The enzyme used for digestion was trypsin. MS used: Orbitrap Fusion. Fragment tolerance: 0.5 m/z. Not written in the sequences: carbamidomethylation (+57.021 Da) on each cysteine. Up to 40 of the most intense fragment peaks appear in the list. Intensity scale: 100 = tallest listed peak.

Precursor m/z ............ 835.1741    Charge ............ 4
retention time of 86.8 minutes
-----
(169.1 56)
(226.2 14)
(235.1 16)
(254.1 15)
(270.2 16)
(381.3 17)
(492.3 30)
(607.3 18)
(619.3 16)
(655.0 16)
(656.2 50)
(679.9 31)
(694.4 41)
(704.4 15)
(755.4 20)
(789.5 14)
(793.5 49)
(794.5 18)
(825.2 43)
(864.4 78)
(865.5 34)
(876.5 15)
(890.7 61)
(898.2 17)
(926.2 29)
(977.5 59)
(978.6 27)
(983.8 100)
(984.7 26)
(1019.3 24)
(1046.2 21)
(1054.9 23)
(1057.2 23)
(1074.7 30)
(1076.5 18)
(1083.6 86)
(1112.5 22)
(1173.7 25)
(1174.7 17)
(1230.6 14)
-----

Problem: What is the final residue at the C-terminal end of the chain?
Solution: R, that is, arginine.

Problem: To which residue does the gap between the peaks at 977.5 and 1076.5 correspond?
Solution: The observed gap, 99.0, agrees with the residue mass of valine (V), 99.1.

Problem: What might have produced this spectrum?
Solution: LRHPDEPAGTPHVTSALADAAGPVIAVSDWMR, probability 99%

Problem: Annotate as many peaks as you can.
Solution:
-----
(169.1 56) ?
(226.2 14) ?
(235.1 16) ?
(254.1 15) ?
(270.2 16) b2
(381.3 17) ?
(492.3 30) y3
(607.3 18) y4
(619.3 16) b5
(655.0 16) b12²⁺
(656.2 50) b19³⁺
(679.9 31) b20³⁺
(694.4 41) y5
(704.4 15) b13²⁺
(755.4 20) ?
(789.5 14) y23³⁺ or b15-H2O²⁺
(793.5 49) y6
(794.5 18) y6 isotope
(825.2 43) ?
(864.4 78) y7
(865.5 34) y7 isotope
(876.5 15) ?
(890.7 61) b17²⁺
(898.2 17) ?
(926.2 29) b18²⁺
(977.5 59) y8
(978.6 27) y8 isotope
(983.8 100) b19²⁺
(984.7 26) ?
(1019.3 24) b20²⁺
(1046.2 21) ?
(1054.9 23) b21²⁺
(1057.2 23) ?
(1074.7 30) b10
(1076.5 18) y9
(1083.6 86) ?
(1112.5 22) ?
(1173.7 25) y10
(1174.7 17) y10 isotope
(1230.6 14) y11
-----

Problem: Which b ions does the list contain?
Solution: b2, b5, b10, b12, b13, b17, b18, b19, b20 and b21.

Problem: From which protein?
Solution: Pyruvate dehydrogenase E1 component (aceE, A0R0B0), residues 812 to 843.